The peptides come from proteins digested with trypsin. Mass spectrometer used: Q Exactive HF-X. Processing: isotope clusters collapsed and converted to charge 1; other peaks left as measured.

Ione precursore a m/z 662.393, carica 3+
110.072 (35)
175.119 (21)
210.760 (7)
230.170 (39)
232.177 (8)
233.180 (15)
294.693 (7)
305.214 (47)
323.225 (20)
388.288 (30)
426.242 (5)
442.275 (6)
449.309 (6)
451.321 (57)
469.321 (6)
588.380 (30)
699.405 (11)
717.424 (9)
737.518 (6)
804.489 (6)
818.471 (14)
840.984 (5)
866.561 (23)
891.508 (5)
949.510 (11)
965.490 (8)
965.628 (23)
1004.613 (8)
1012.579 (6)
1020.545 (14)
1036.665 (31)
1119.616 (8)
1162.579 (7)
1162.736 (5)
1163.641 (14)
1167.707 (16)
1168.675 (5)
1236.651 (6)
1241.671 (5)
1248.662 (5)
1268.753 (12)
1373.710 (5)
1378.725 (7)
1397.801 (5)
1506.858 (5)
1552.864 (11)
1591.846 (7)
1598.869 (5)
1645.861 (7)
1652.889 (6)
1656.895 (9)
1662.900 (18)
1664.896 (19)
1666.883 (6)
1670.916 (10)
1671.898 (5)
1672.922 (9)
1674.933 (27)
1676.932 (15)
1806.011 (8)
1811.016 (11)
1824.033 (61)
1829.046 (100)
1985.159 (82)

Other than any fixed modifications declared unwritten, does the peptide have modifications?
Yes. Reportable: a TMTpro tag on the N-terminus, a TMTpro tag on K1 and a TMTpro tag on K9.

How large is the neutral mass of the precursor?
1984.157 Da = 3 × (m/z − 1.00728).

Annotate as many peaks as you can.
immonium H 110.072 | y2(2+) 294.693 | tag ion 305.214 | y1 451.321 | y2 588.380 | b7(2+) 699.405 | y3 717.424 | b1 737.518 | y4 818.471 | b2 866.561 | y5 949.510 | b3 965.628 | y6 1020.545 | b4 1036.665 | y7 1119.616 | b5 1167.707 | y8 1248.662 | b6 1268.753 | b7 1397.801 | precursor 1985.159

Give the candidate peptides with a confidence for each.
[+304.2071]-K[+304.2071]EVAMTEHK[+304.2071]
Posterior probability: 99%
Other possibilities: none found

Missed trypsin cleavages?
1, namely after K1.

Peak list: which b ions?
b1, b2, b3, b4, b5, b6 and b7.

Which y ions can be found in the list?
y1, y2, y3, y4, y5, y6, y7 and y8.